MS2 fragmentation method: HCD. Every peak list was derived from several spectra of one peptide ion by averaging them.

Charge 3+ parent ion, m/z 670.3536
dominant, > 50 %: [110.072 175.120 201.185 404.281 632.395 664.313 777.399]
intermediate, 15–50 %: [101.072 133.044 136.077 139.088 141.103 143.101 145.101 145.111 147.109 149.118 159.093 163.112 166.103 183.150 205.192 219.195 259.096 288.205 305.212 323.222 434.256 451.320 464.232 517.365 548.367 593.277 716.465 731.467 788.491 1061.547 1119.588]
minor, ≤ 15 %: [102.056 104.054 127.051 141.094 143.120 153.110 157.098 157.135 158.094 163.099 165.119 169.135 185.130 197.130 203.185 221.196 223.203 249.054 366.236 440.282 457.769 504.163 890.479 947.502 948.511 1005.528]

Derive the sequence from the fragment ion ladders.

The precursor at m/z 670.3536 with charge 3+ has a neutral mass of 2008.039 Da.

y ions read from the C-terminal end; the starting point is water plus a proton (19.018):
y1 175.120: +156.102 = R
y(n) 464.232: +289.112 = a gap (residues unknown)
y(n) 593.277: +129.045 = E
y(n) 664.313: +71.036 = A
y(n) 777.399: +113.086 = L/I
y(n) 890.479: +113.080 = L/I
y(n) 947.502: +57.023 = G
y(n) 1061.547: +114.045 = possibly N, or G + G
Difference between MH+ and the last y ion: 947.50 = a gap (residues unknown)

Series: b; read from: N-terminus; start: a proton (1.007):
b1 404.281: +403.274 = V with the terminal +304.21
b2 517.365: +113.084 = L/I
b3 632.395: +115.030 = D
b4 731.467: +99.072 = V
b5 788.491: +57.024 = G
b(n) 948.511: +160.020 = tentatively C + G, order unknown
b(n) 1005.528: +57.017 = G
b(n) 1119.588: +114.060 = possibly N, or G + G

Given the precursor mass, the b ion at 1005.528 and the y ion at 947.502 break bonds that are 57.02 apart: G

From these steps alone: [iTRAQ8plex]-VLDVG[160.020]GGGLLAE[289.112]R. Any L could be I.

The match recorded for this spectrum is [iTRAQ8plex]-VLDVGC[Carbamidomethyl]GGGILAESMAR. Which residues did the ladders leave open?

160.020 = C[Carbamidomethyl] (calculated 160.031)
289.112 = SMA (calculated 289.110)
Calculated mass 2008.039 Da; observed 2008.039 Da.

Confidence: high, 99%
What each peak is: 102.056 (immonium E) | 104.054 (immonium M) | 133.044 (immonium C(cam)) | 157.098 (int VG) | 157.135 (int LA-CO) | 158.094 (y1-NH3) | 175.120 (y1) | 185.130 (int LA) | 305.212 (whole tag) | 404.281 (b1) | 464.232 (y4) | 517.365 (b2) | 593.277 (y5) | 632.395 (b3) | 664.313 (y6) | 731.467 (b4) | 777.399 (y7) | 788.491 (b5) | 890.479 (y8) | 947.502 (y9) | 948.511 (b6) | 1005.528 (b7) | 1061.547 (y11) | 1119.588 (b9)